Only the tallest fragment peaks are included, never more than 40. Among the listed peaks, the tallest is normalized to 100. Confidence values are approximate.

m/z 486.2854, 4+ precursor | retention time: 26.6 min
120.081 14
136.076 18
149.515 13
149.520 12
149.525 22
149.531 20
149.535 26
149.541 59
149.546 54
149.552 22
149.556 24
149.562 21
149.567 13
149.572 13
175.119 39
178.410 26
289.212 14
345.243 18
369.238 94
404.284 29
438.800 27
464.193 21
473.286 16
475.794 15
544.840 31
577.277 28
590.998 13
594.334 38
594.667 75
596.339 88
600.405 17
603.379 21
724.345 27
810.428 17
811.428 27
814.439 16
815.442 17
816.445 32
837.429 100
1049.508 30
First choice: [TMTpro]-RK[TMTpro]PDLFLC[Carbamidomethyl]ER
Estimated probability: 99%
Modified residues: a TMTpro tag on the N-terminus, a TMTpro tag on K2 and carbamidomethylation on C8
Calculated mass: 1941.1115 Da
Matched intensity: 34%
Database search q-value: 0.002
Precursor neutral mass: 1941.112 Da
Residues the ladder does not order: R1-K2, P3-D4, C8-E9
Peak labels: 175.12: y1, 464.19: y3, 577.28: y4, 724.35: y5, 837.43: y6, 1049.51: y8, 369.24: b4+++, 438.80: b2-NH3++, 544.84: b4-NH3++, 120.08: imm. F

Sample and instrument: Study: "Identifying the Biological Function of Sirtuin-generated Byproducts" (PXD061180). Organism(s): Homo sapiens. Conditions of this sample: strain: HCT116; material: cell lysate; extract: soluble fraction after 48-58 °C heat gradient; multiplexed treatments: water control, O-acetyl-ADP-ribose, ADP-ribose, nicotinamide, NAD, AMP (1 mM each). Proteolysis: trypsin. MS instrument: Orbitrap Fusion Lumos | fragmentation: HCD.